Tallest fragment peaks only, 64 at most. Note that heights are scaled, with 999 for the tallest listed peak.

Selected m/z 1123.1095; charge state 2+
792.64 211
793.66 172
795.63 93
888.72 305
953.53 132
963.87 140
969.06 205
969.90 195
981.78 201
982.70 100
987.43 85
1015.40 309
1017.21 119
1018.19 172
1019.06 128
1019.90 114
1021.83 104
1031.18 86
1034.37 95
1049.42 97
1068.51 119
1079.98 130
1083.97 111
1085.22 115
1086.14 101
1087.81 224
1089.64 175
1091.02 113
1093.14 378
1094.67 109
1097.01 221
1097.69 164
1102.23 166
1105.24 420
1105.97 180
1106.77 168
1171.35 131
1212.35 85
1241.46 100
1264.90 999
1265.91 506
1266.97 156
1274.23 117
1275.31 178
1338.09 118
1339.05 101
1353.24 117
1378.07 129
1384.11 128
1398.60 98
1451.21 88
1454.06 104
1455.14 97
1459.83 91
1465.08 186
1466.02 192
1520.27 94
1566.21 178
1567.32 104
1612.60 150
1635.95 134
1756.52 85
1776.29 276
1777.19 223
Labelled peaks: 792.64 -> y7; 1264.90 -> y11; 1378.07 -> y12 +L; 1465.08 -> y13 +S; 1776.29 -> y16 +PLT; 981.78 -> b9; 1454.06 -> b13; 963.87 -> b9-H2O; 888.72 -> y16(2+) or y8-NH3; 982.70 -> b9 M+1; 1265.91 -> y11 M+1; 1455.14 -> b13 M+1; 1466.02 -> y13 M+1; 1777.19 -> y16 M+1
Rank 1: VLQEPLTSLPDFISTLSQTR
Probability correct: 0.90
PTMs: none
Molecular formula: C100H165N25O33
Calculated monoisotopic mass: 2244.2002 Da
Precursor error: +1.9 ppm
Cleavages seen: 5 of 19
Neutral mass: 2244.204 Da

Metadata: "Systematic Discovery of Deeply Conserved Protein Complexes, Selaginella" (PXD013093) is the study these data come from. The sample is from Selaginella moellendorffii. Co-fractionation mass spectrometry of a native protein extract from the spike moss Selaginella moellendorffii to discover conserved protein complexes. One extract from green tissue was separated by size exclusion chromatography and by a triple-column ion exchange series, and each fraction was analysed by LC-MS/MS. Sample details: run type: fraction series; material: green tissue; extract: native protein extract, size exclusion chromatography; fraction: SEC fraction 06. The proteins underwent trypsin digestion. The experiment used Orbitrap Fusion Lumos as its mass spectrometer. Fragment tolerance: 0.5 m/z.